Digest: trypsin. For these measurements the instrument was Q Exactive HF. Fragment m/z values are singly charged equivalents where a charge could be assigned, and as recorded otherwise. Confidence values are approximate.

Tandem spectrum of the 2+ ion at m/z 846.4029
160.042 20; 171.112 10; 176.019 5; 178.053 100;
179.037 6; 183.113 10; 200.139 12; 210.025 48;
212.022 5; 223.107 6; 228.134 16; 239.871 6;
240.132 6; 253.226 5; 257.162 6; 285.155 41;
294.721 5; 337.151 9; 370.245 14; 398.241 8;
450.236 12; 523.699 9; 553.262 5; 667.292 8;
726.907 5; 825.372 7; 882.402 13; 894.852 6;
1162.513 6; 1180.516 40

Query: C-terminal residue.
K, lysine.

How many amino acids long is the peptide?
The peptide is 16 residues long.

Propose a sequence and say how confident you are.
IGNINPSNGGTNYNEK
Est. probability: 99%

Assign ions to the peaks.
285.155: b3 | 1180.516: y11 | 370.245: a4 | 882.402: y8 | 171.112: b2 | 667.292: y5 | 398.241: b4 | 825.372: y7 | 1162.513: y11-H2O | 257.162: a3 | 553.262: y4

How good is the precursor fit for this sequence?
Calculated m/z: 846.4028; error: +0.1 ppm.

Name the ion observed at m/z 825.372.
The peak at m/z 825.372 is y7: the last 7 residues (GTNYNEK), charge 1+.

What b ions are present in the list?
b2, b3 and b4.